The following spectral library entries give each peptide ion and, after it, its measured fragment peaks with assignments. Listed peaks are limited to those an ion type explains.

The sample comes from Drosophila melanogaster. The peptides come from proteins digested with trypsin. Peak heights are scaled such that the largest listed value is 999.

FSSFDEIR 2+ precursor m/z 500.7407
mz[120.081]=999 F immonium
mz[158.093]=43 y1-NH3
mz[175.120]=219 y1
mz[207.114]=413 a2
mz[217.100]=78 b2-H2O
mz[235.110]=99 b2
mz[288.204]=153 y2
mz[304.131]=41 b3-H2O
mz[417.248]=132 y3
mz[532.276]=216 y4
mz[679.345]=160 y5
mz[766.377]=479 y6
mz[853.410]=485 y7
Conf.: high, 99%

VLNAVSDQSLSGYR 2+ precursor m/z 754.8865
mz[136.076]=419 Y immonium
mz[157.109]=148 y1-H2O
mz[158.092]=195 y1-NH3
mz[175.119]=631 y1
mz[185.165]=221 a2
mz[213.160]=187 b2
mz[299.174]=146 int. LNA
mz[327.204]=265 b3
mz[398.239]=186 b4
mz[810.412]=288 y7
mz[925.440]=197 y8
mz[1012.475]=999 y9
mz[1111.540]=374 y10
mz[1296.628]=278 y12
Conf.: high, 99%

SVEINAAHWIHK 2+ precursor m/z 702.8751
mz[110.071]=311 H immonium
mz[129.102]=293 y1-H2O
mz[130.086]=150 y1-NH3
mz[147.113]=298 y1
mz[159.113]=999 a2
mz[187.108]=774 b2
mz[266.161]=197 y2-H2O
mz[284.172]=373 y2
mz[316.151]=747 b3
mz[357.175]=105 int. EIN
mz[397.262]=103 y3
mz[429.237]=93 b4
mz[437.233]=128 int. HWI
mz[545.305]=119 y9++
mz[583.337]=229 y4
mz[609.825]=99 y10++
mz[668.323]=130 b7-NH3
mz[720.399]=165 y5
mz[791.430]=259 y6
mz[862.469]=196 y7
mz[976.514]=434 y8
mz[1008.496]=91 b9
mz[1009.500]=103 b9 M+1
mz[1089.599]=188 y9
mz[1121.580]=147 b10
mz[1218.639]=315 y10
Conf.: high, 99%

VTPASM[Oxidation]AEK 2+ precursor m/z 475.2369
mz[129.104]=149 y1-H2O
mz[130.088]=52 y1-NH3
mz[141.104]=129 int. PA-CO
mz[147.115]=100 y1
mz[169.099]=109 int. PA
mz[173.131]=529 a2
mz[201.126]=289 b2
mz[235.079]=18 int. SM[Oxidation]
mz[256.133]=42 int. PAS
mz[258.148]=25 y2-H2O
mz[276.160]=22 y2
mz[306.116]=17 int. ASM[Oxidation]
mz[343.184]=288 y7-CH4SO++
mz[347.198]=47 y3
mz[366.178]=61 y7-H2O++
mz[375.184]=999 y7++
mz[403.170]=65 int. PASM[Oxidation]
mz[416.705]=17 y8-H2O++
mz[425.708]=36 y8++
mz[430.234]=40 y4-CH4SO
mz[435.159]=26 int. SM[Oxidation]AE
mz[494.235]=29 y4
mz[517.268]=134 y5-CH4SO
mz[581.267]=298 y5
mz[588.306]=169 y6-CH4SO
mz[603.252]=95 int. PASM[Oxidation]AE
mz[634.295]=19 y6-H2O
mz[652.305]=386 y6
mz[685.360]=517 y7-CH4SO
mz[731.346]=32 y7-H2O
mz[749.359]=620 y7
mz[786.405]=25 y8-CH4SO
mz[850.404]=18 y8
Conf.: high, 99%

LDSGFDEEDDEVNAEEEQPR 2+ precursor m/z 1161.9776
mz[120.081]=132 F immonium
mz[175.119]=95 y1
mz[201.124]=54 a2
mz[229.120]=117 b2
mz[242.078]=67 int. DSG-H2O
mz[245.077]=155 int. DE
mz[255.146]=103 y2-NH3
mz[259.092]=65 int. EE
mz[260.089]=88 int. DSG
mz[263.104]=57 int. FD
mz[272.173]=424 y2
mz[292.132]=59 int. SGF
mz[316.150]=49 b3
mz[320.125]=69 int. GFD
mz[355.162]=56 b4-H2O
mz[374.120]=70 int. DEE
mz[400.233]=277 y3
mz[407.158]=234 int. DSGF
mz[511.264]=49 y4-H2O
mz[529.275]=214 y4
mz[617.261]=66 b6-H2O
mz[635.273]=76 b6
mz[658.318]=466 y5
mz[746.305]=62 b7-H2O
mz[787.361]=336 y6
mz[858.397]=415 y7
mz[955.413]=123 y8-NH3
mz[972.440]=999 y8
mz[1071.511]=540 y9
mz[1182.547]=81 y10-H2O
mz[1200.555]=323 y10
mz[1298.549]=49 y11-NH3
mz[1315.579]=358 y11
mz[1430.608]=559 y12
mz[1541.645]=113 y13-H2O
mz[1559.651]=315 y13
mz[1670.677]=91 y14-H2O
mz[1688.696]=215 y14
mz[1803.721]=231 y15
Conf.: high, 99%